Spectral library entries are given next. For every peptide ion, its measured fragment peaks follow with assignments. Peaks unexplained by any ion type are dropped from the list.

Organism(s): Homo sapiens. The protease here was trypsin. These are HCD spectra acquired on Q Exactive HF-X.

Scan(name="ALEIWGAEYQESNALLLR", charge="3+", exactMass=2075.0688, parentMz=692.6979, mass_to_charge=[157.133,159.091,175.119,185.128,288.203,314.170,401.288,514.370,786.483,915.522], intensity=[800,555,999,648,407,600,399,364,491,923], ion=["a2","imm. W","y1","b2","y2","b3","y3","y4","y7","y8"])
Confidence in the match: almost certain, 98%